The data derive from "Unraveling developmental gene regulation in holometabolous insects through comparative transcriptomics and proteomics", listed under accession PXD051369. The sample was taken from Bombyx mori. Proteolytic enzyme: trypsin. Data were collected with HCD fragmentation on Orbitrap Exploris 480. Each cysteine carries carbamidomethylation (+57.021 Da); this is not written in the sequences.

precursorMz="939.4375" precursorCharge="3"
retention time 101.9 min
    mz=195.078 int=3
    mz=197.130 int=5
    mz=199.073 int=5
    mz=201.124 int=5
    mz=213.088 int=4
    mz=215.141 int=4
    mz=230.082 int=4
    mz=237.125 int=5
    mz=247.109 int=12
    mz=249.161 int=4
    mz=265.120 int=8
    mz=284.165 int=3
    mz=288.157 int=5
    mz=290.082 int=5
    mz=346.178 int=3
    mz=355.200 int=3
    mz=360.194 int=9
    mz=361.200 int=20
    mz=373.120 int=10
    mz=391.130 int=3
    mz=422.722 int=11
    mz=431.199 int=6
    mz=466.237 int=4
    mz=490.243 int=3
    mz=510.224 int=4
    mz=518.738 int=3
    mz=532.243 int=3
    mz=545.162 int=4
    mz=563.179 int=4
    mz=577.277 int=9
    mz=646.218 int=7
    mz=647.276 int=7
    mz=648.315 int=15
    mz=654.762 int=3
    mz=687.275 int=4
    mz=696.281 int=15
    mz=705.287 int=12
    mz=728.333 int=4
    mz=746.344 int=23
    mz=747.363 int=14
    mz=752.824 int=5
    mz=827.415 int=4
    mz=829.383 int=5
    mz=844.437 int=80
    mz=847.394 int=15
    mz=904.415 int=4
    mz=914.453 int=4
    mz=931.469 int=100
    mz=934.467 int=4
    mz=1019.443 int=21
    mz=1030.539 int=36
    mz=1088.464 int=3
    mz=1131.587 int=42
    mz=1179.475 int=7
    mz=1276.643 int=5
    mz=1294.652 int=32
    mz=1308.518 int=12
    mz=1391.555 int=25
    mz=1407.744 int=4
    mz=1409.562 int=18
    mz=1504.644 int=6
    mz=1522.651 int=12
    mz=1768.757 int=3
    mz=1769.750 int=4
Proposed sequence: (+26.02)-KM(+15.99)ETDVTGDCETLYTVSPVASEWR, 0.70; else other, 0.30
Measured neutral mass: 2815.291 Da
Fragment ions: 197.130 is int PV, 201.124 is int VT, 215.141 is int TL, 237.125 is int YT-CO, 247.109 is int YT-H2O, 265.120 is int YT, 284.165 is int VSP, 288.157 is int TVS, 290.082 is int CE, 355.200 is int SPVA, 361.200 is y2, 373.120 is int CET-H2O, 391.130 is int CET, 422.722 is y7 2+, 431.199 is b3, 466.237 is y8 2+, 490.243 is y3, 510.224 is b9 2+, 532.243 is b4, 577.277 is y4, 647.276 is b5, 648.315 is y5, 654.762 is b11 2+, 696.281 is b12-H2O 2+, 705.287 is b12 2+, 728.333 is b6-H2O, 746.344 is b6, 752.824 is b13-H2O 2+, 827.415 is y7-NH3, 829.383 is b7-H2O, 844.437 is y7, 847.394 is b7, 904.415 is b8, 931.469 is y8, 1019.443 is b9, 1030.539 is y9, 1131.587 is y10, 1179.475 is b10, 1276.643 is y11-H2O, 1294.652 is y11, 1308.518 is b11, 1391.555 is b12-H2O, 1407.744 is y12, 1409.562 is b12, 1504.644 is b13-H2O, 1522.651 is b13, 1768.757 is b15-H2O, 1769.750 is b15-NH3